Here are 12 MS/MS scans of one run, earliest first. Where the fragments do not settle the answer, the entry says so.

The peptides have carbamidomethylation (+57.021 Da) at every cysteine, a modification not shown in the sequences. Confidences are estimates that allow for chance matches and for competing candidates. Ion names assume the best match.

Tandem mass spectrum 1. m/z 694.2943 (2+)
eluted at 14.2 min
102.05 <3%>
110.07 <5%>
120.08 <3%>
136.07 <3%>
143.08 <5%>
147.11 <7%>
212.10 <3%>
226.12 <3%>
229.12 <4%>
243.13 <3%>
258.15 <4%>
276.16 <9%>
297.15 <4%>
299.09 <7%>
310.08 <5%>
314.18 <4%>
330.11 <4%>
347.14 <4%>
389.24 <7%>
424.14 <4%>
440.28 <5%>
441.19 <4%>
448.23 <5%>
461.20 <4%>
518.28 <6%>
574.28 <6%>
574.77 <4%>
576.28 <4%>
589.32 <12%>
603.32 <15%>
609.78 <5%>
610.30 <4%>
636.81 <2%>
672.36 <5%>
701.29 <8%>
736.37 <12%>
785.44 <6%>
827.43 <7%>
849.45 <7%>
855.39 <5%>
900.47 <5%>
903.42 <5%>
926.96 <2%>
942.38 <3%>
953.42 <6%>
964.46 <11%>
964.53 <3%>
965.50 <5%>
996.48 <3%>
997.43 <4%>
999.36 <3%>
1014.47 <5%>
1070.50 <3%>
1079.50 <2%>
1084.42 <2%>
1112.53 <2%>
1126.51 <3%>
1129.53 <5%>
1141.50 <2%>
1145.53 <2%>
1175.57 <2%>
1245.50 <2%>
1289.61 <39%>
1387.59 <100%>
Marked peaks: 147.11 -> y1 +K | 276.16 -> y2 +E | 389.24 -> y3 +L | 518.28 -> y4 +E | 589.32 -> y5 +A | 736.37 -> y6 +M(ox) | 849.45 -> y7 +L | 964.46 -> y8 +D | 1245.50 -> y10 +S(ph)N | 143.08 -> b2 +AA | 310.08 -> b3 +S(ph) | 999.36 -> b9 | 258.15 -> y2-H2O | 672.36 -> y6-CH4SO | 785.44 -> y7-CH4SO | 900.47 -> y8-CH4SO | 574.28 -> y10-H3PO4++ | 609.78 -> y11-H3PO4++ | 212.10 -> b3-H3PO4 | 701.29 -> b7-H3PO4 | 1014.47 -> b10-H3PO4 | 1387.59 -> prec | 102.05 -> immonium E
Call: AAS(ph)NDLM(ox)AELEK (99%)
Elemental formula: C53H91N14O25PS; Backbone bonds with an ion: 10 of 11; Residues the ladder does not order: none

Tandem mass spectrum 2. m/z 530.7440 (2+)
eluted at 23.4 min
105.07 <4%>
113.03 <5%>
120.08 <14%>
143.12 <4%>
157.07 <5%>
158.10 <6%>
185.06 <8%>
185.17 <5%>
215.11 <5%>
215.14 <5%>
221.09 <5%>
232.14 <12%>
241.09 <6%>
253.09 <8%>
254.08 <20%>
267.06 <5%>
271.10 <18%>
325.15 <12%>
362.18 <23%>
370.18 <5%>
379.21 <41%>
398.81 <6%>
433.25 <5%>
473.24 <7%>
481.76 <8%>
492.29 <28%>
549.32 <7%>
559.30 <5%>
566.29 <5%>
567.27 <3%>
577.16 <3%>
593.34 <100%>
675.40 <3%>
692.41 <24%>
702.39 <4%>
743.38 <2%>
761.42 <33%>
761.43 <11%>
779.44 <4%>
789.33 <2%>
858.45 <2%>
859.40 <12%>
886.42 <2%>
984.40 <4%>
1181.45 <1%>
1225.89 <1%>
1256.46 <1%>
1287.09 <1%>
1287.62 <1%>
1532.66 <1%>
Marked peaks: 232.14 -> y2 +GR | 379.21 -> y3 +F | 492.29 -> y4 +L | 593.34 -> y5 +T | 692.41 -> y6 +V | 859.40 -> y7 +S(ph) | 215.11 -> y2-NH3 | 362.18 -> y3-NH3 | 761.43 -> y7-H3PO4 | 185.06 -> b2-NH3 | 271.10 -> b3-H3PO4 | 481.76 -> prec-H3PO4++ | 215.14 -> internal TL | 120.08 -> immonium F
Call: SNS(ph)VTLFGR (98%)
Elemental formula: C42H70N13O17P; Backbone bonds with an ion: 6 of 8; Residues the ladder does not order: S1-N2, G8-R9

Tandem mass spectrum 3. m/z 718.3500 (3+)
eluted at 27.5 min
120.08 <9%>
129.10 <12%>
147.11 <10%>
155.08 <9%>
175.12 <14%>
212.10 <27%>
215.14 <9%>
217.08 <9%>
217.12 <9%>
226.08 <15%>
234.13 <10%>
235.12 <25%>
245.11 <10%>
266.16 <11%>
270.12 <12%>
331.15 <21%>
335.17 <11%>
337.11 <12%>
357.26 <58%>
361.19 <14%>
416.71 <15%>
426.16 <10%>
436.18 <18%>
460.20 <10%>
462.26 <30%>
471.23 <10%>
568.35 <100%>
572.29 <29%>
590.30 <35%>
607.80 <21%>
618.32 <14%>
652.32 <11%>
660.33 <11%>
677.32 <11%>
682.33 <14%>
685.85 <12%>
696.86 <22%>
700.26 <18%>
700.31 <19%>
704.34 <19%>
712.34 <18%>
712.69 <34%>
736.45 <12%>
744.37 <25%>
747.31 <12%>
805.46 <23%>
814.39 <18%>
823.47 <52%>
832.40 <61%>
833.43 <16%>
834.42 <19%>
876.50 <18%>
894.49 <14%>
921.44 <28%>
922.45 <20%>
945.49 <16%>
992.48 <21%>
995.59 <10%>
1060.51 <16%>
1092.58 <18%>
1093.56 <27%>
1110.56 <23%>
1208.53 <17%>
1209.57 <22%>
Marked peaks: 147.11 -> y1 +K | 357.26 -> y3 +PI | 568.35 -> y5 +PN | 834.42 -> y7 +S(ph)V | 921.44 -> y8 +S | 992.48 -> y9 +A | 235.12 -> b2 +HP | 590.30 -> b5 +NLQ | 704.34 -> b6 +N | 832.40 -> b7 +Q | 416.71 -> b7++ | 945.49 -> b8 +I | 1060.51 -> b9 +D | 660.33 -> b12++ +TAS | 736.45 -> y7-H3PO4 | 823.47 -> y8-H3PO4 | 894.49 -> y9-H3PO4 | 1110.56 -> y11-H3PO4 | 652.32 -> y12-H2O++ | 331.15 -> b3-H2O | 572.29 -> b5-H2O | 814.39 -> b7-H2O | 607.80 -> b11-H2O++ | 744.37 -> b14-H3PO4++ | 712.34 -> prec-H2O+++ | 712.69 -> prec-NH3+++ | 212.10 -> internal PN | 217.08 -> internal DT
Call: HPNLQNQIDTASS(ph)VPNPIK (95%); else HPNLQNQIDTAS(ph)SVPNPIK (5%)
Localization is not certain.
Elemental formula: C89H146N27O33P; Backbone bonds with an ion: 12 of 18; Residues the ladder does not order: H1-P2, N3-Q5, S13-V14, P15-N16, P17-I18

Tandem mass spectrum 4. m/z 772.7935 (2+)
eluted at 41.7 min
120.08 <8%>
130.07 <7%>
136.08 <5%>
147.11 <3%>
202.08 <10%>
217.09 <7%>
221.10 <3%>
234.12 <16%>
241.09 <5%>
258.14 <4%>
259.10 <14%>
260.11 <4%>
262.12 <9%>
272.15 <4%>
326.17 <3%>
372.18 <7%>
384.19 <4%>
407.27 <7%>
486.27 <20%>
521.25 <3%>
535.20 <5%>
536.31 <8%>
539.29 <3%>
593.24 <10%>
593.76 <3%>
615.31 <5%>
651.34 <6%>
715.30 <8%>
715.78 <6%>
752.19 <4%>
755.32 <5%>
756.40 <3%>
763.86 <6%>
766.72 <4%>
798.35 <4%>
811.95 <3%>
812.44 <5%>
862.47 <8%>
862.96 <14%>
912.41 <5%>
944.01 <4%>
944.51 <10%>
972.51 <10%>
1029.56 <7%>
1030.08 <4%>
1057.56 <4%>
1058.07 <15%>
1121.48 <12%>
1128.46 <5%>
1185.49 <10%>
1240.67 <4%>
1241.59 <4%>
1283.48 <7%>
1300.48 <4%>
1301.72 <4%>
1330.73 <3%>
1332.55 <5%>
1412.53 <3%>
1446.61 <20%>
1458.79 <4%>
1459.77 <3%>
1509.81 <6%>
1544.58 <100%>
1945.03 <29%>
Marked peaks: 147.11 -> y1 +K | 407.27 -> y3 +FL | 536.31 -> y4 +E | 651.34 -> y5 +D | 912.41 -> y7 +NM(ox) | 1283.48 -> y10 +GS(ph)M(ox) | 715.78 -> y11++ +F | 262.12 -> b2 +NF | 1185.49 -> y10-H3PO4 | 593.24 -> y10-H3PO4++ | 1332.55 -> y11-H3PO4 | 1412.53 -> y11-H2O | 535.20 -> b5-H3PO4 | 234.12 -> a2 | 120.08 -> immonium F
Call: NFGS(ph)M(ox)NM(ox)DEFLK (99%)
Elemental formula: C62H94N15O25PS2; Backbone bonds with an ion: 7 of 11; Residues the ladder does not order: G3-M5, N6-M7, F10-L11

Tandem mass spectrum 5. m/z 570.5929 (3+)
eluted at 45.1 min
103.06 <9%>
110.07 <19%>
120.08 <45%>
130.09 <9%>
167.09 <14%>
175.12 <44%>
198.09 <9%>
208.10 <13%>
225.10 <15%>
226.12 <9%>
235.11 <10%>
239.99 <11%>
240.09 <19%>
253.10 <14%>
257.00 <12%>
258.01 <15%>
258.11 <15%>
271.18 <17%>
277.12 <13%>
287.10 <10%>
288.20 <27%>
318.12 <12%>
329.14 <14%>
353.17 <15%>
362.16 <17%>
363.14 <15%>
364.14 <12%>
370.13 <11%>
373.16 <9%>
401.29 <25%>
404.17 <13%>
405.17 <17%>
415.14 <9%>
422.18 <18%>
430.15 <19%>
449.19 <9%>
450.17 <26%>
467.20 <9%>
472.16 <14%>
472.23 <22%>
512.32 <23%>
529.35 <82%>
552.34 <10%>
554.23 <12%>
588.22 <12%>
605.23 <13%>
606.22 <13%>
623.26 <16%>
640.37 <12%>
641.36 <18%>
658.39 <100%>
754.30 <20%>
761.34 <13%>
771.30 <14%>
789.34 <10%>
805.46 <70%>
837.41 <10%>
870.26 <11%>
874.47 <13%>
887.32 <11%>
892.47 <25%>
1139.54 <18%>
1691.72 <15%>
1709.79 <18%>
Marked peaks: 175.12 -> y1 +R | 288.20 -> y2 +I | 401.29 -> y3 +L | 529.35 -> y4 +Q | 658.39 -> y5 +E | 805.46 -> y6 +F | 467.20 -> b4 | 554.23 -> b5 +S | 271.18 -> y2-NH3 | 512.32 -> y4-NH3 | 640.37 -> y5-H2O | 641.36 -> y5-NH3 | 874.47 -> y7-H2O | 225.10 -> b2-H2O | 362.16 -> b3-H2O | 363.14 -> b3-NH3 | 449.19 -> b4-H2O | 450.17 -> b4-NH3 | 404.17 -> b8-H3PO4++ | 277.12 -> internal FE | 110.07 -> immonium H | 120.08 -> immonium F
Call: QNHSSS(ph)PSFEQLIR (95%)
Elemental formula: C69H109N22O27P; Backbone bonds with an ion: 8 of 13; Residues the ladder does not order: Q1-S4, S6-S8

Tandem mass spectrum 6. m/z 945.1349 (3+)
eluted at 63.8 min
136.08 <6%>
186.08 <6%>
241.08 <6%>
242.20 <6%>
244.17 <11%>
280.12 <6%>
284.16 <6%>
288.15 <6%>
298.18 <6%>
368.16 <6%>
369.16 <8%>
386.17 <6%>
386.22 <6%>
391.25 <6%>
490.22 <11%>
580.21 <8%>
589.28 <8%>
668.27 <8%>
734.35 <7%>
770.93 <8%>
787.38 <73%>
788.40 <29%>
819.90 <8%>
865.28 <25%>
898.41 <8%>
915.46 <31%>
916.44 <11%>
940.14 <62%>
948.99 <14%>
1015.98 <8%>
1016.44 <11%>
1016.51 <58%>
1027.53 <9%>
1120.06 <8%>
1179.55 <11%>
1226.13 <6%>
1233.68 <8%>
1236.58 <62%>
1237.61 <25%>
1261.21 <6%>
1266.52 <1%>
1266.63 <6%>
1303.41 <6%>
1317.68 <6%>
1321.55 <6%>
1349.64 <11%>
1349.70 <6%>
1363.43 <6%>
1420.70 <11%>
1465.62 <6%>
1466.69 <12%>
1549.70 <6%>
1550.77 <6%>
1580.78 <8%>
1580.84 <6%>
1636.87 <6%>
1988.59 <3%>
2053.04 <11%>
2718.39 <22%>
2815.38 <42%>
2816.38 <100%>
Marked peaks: 490.22 -> y4 | 787.38 -> y7 +PTV | 915.46 -> y8 +Q | 1016.51 -> y9 +T | 1179.55 -> y10 +Y | 1236.58 -> y11 +G | 1420.70 -> y13 +AL | 948.99 -> y17++ | 2053.04 -> y18 +R | 1226.13 -> y22++ | 668.27 -> b6 | 386.17 -> b4-H3PO4 | 580.21 -> b5-NH3 | 1266.63 -> b11-H2O | 1466.69 -> b13-H2O | 734.35 -> b13-NH3++ | 1580.78 -> b14-NH3 | 136.08 -> immonium Y
Call: QSS(ph)TLALRPHLEALGYTQPTVGEER (45%); else QS(ph)STLALRPHLEALGYTQPTVGEER (40%); else QSST(ph)LALRPHLEALGYTQPTVGEER (15%)
Localization is not certain.

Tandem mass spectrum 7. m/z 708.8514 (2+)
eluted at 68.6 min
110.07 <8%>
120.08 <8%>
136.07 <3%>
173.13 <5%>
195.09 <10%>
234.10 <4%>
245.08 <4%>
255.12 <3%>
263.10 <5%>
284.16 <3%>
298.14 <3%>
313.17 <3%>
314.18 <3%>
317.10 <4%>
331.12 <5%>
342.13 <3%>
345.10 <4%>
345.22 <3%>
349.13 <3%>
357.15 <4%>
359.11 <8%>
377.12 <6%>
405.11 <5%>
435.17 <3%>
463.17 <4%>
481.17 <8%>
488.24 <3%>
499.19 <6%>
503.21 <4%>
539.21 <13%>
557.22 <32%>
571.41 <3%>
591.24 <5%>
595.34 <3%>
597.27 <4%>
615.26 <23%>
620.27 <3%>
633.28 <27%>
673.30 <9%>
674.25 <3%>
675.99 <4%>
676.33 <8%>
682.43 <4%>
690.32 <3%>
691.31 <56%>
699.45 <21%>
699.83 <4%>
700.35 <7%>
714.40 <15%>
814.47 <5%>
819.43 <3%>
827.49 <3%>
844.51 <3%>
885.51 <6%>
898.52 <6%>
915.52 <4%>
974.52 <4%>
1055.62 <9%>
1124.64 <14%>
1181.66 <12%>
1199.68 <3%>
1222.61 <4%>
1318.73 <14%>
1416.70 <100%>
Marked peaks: 345.22 -> y3 +LGR | 699.45 -> y6 +QLL | 814.47 -> y7 +D | 885.51 -> y8 +A | 1055.62 -> y10 +GL | 1222.61 -> y11 +S(ph) | 195.09 -> b2 +HG | 682.43 -> y6-NH3 | 1124.64 -> y11-H3PO4 | 1181.66 -> y12-H3PO4 | 620.27 -> b7-H3PO4 | 974.52 -> b10-H3PO4 | 699.83 -> prec-H2O++ | 700.35 -> prec-NH3++ | 1416.70 -> prec | 110.07 -> immonium H
Call: HGS(ph)GLADQLLLGR (99%)
Elemental formula: C57H98N19O21P; Backbone bonds with an ion: 6 of 12; Residues the ladder does not order: H1-G2, G4-L5, Q8-L10, L11-R13

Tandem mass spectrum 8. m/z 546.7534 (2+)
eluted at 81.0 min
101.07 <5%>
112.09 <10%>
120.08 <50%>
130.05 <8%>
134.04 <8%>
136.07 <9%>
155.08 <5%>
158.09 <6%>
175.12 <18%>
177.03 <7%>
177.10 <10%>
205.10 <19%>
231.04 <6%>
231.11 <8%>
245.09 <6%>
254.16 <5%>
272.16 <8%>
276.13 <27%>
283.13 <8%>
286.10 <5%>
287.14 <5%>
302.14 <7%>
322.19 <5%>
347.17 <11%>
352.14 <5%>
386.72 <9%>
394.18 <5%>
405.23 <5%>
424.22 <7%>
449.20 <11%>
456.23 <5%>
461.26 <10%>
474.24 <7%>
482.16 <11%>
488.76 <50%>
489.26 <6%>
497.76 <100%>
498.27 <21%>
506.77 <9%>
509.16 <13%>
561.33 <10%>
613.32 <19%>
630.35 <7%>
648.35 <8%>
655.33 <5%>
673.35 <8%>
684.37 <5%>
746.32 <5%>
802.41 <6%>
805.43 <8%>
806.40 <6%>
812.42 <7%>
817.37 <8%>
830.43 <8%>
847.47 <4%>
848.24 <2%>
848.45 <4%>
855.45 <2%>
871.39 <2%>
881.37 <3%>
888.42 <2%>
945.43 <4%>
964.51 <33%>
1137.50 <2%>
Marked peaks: 175.12 -> y1 +R | 746.32 -> y5 | 817.37 -> y6 +A | 888.42 -> y7 +A | 945.43 -> y8 +G | 205.10 -> b2 +FG | 276.13 -> b3 +A | 347.17 -> b4 +A | 158.09 -> y1-NH3 | 461.26 -> y3-NH3 | 561.33 -> y4-H3PO4 | 648.35 -> y5-H3PO4 | 871.39 -> y7-NH3 | 847.47 -> y8-H3PO4 | 424.22 -> y8-H3PO4++ | 177.10 -> a2 | 497.76 -> prec-H3PO4++ | 112.09 -> immonium R-NH3 | 120.08 -> immonium F
Call: FGAAST(ph)FRR (80%); else FGAAS(ph)TFRR (15%)
Localization is not certain.

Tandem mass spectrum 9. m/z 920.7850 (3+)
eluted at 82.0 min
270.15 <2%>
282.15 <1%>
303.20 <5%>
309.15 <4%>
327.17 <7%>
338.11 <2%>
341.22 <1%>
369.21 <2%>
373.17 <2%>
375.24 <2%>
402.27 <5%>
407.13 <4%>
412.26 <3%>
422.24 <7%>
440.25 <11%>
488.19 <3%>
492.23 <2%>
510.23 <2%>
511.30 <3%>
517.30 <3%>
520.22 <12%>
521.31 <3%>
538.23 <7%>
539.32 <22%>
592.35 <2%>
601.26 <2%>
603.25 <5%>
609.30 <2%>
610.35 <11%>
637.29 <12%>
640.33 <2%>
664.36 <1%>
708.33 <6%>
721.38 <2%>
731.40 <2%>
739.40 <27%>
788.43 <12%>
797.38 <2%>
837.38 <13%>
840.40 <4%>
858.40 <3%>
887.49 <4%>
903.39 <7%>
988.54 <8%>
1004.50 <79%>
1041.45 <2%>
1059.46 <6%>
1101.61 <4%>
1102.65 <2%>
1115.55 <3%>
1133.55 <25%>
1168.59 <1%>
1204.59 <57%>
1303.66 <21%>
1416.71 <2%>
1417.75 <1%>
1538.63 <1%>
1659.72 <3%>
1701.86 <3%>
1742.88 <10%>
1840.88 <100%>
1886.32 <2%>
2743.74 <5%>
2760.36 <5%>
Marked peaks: 375.24 -> y3 +TVR | 731.40 -> y6 +QEV | 788.43 -> y7 +G | 887.49 -> y8 +V | 988.54 -> y9 +T | 1101.61 -> y10 +L | 1701.86 -> y15 | 373.17 -> b4 | 1059.46 -> b11 | 1659.72 -> b16 | 1041.45 -> b11-H2O
Call: GSEVTEGGENVPM(ox)ENLLTVGQEVTVR (90%)
Elemental formula: C114H190N32O45S; Backbone bonds with an ion: 8 of 25; Residues the ladder does not order: G1-V4, T5-V11, P12-L16, Q21-V23, T24-R26

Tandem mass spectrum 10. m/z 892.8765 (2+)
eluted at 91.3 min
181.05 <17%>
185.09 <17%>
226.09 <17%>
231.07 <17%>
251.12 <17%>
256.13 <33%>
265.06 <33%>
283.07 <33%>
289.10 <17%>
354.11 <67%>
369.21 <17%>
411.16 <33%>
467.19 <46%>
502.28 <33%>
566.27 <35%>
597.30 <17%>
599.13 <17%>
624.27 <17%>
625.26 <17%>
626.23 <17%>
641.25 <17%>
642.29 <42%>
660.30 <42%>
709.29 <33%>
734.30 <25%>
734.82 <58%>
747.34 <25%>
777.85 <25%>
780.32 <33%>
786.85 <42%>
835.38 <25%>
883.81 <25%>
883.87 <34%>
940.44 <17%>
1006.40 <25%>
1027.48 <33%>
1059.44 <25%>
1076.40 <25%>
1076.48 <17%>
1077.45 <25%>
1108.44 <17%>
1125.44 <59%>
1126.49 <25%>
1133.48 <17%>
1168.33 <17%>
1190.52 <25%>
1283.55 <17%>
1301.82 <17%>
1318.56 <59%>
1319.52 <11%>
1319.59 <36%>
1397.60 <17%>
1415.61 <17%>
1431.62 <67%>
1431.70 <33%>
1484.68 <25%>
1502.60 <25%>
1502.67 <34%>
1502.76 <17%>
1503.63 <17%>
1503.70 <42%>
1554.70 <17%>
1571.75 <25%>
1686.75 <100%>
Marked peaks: 283.07 -> y2 +S(ph)P | 354.11 -> y3 +A | 467.19 -> y4 +I | 709.29 -> y7 +GGQ | 780.32 -> y8 +A | 1125.44 -> y12 | 660.30 -> b9 | 1076.48 -> b14 | 1133.48 -> b15 +G | 1190.52 -> b16 +G | 1318.56 -> b17 +Q | 1431.62 -> b18 +I | 1502.67 -> b19 +A | 185.09 -> y2-H3PO4 | 265.06 -> y2-H2O | 256.13 -> y3-H3PO4 | 369.21 -> y4-H3PO4 | 940.44 -> y11-H3PO4 | 1027.48 -> y12-H3PO4 | 1108.44 -> y12-NH3 | 642.29 -> b9-H2O | 1059.44 -> b14-NH3 | 1484.68 -> b19-H2O | 883.87 -> prec-H2O++
Call: SGSGTGGGVSGSNAGGQIAS(ph)P (90%)
Elemental formula: C66H110N23O33P; Backbone bonds with an ion: 8 of 20; Residues the ladder does not order: S1-V9, S10-N13, S20-P21

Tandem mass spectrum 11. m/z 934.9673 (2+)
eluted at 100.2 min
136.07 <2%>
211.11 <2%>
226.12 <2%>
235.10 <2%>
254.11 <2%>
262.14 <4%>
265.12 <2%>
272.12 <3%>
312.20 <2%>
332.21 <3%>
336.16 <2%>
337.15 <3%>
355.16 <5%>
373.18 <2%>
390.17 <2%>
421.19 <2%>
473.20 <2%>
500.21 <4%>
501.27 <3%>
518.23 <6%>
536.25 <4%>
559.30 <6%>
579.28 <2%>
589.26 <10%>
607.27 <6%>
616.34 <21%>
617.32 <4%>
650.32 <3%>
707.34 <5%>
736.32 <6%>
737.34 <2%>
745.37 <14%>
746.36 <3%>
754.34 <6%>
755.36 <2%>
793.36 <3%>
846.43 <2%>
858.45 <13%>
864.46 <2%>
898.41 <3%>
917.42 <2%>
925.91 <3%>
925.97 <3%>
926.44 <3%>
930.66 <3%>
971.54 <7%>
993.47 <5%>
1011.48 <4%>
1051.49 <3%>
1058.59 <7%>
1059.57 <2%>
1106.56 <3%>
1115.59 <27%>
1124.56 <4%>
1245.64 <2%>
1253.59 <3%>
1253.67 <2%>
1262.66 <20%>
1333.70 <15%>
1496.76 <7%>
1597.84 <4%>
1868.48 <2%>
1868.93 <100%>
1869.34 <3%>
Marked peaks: 262.14 -> y2 +DK | 559.30 -> y5 +PSL | 616.34 -> y6 +G | 745.37 -> y7 +E | 858.45 -> y8 +L | 971.54 -> y9 +I | 1058.59 -> y10 +S | 1115.59 -> y11 +G | 1262.66 -> y12 +F | 1333.70 -> y13 +A | 1496.76 -> y14 +Y | 272.12 -> b3 +EAA | 607.27 -> b6 +TYA | 754.34 -> b7 +F | 898.41 -> b9 +GS | 1011.48 -> b10 +I | 1124.56 -> b11 +L | 1253.59 -> b12 +E | 1245.64 -> y12-NH3 | 355.16 -> b4-H2O | 518.23 -> b5-H2O | 589.26 -> b6-H2O | 736.32 -> b7-H2O | 793.36 -> b8-H2O | 993.47 -> b10-H2O | 1106.56 -> b11-H2O | 579.28 -> a6 | 925.97 -> prec-H2O++ | 926.44 -> prec-NH3++ | 1868.93 -> prec | 265.12 -> internal TY | 336.16 -> internal ATY
Call: EAATYAFGSILEGPSLDK (99%)
Elemental formula: C84H129N19O29; Backbone bonds with an ion: 12 of 17; Residues the ladder does not order: E1-A3, P14-L16, D17-K18

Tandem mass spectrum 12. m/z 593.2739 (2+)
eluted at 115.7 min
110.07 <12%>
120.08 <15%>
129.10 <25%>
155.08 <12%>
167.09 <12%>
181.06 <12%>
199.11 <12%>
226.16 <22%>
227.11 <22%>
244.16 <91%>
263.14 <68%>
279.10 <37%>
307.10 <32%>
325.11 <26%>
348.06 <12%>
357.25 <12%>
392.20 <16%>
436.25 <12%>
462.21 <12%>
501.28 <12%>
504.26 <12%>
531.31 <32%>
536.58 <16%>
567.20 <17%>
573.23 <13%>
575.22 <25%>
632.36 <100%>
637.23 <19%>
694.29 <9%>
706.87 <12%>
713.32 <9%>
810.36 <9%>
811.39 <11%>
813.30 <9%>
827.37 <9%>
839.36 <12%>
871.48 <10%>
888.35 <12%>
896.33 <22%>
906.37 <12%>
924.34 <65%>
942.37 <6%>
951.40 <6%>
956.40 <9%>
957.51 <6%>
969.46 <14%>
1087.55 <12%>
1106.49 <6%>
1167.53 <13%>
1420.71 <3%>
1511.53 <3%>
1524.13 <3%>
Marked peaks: 244.16 -> y2 +PK | 357.25 -> y3 +I | 531.31 -> y5 +SS | 632.36 -> y6 +T | 969.46 -> y9 +S(ph)GL | 942.37 -> b9 | 226.16 -> y2-H2O | 871.48 -> y9-H3PO4 | 436.25 -> y9-H3PO4++ | 637.23 -> b6-H2O
Call: ESS(ph)GLTSSIPK (95%)
Elemental formula: C46H81N12O22P; Backbone bonds with an ion: 5 of 10; Residues the ladder does not order: E1-S2, S3-L5, P10-K11

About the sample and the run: The study looks for phosphoproteins that act downstream of SnRK2 protein kinases in abscisic acid (ABA) signalling in the moss Physcomitrella patens. Phosphoproteomes of a SnRK2 quadruple knockout mutant were measured by label-free LC-MS/MS, presumably alongside wild type. Conditions of this sample: organism: Physcomitrella patens. Proteins were proteolysed with trypsin. MS/MS acquired on TripleTOF 5600.